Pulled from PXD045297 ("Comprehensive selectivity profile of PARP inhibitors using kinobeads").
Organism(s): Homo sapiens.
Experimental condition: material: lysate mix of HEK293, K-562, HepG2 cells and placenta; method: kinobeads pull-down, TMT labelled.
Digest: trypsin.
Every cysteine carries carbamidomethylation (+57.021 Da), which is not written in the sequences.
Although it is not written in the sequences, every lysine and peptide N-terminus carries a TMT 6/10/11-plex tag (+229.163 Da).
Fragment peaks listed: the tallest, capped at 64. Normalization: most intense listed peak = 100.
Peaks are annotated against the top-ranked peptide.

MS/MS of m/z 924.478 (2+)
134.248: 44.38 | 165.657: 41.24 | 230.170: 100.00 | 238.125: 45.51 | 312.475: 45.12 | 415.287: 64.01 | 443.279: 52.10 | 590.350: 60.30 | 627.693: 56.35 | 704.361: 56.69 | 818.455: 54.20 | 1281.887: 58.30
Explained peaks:
704.36 → y6
443.28 → b2
590.35 → b3
818.46 → b5
415.29 → a2
230.17 → tag ion
Best hit: NVFEVGPGDSPTFPR
Certainty: 0.85
Close rivals: another sequence or form (confidence 0.15)
Modified residues: only the fixed ones
Calculated monoisotopic mass: 1846.9417 Da
Intensity explained: 57%
Bonds covered: 4 of 14
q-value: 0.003
Precursor neutral mass: 1846.941 Da
Order not fixed by the main ion series: N1-V2, E4-V5, G6-D9, S10-R15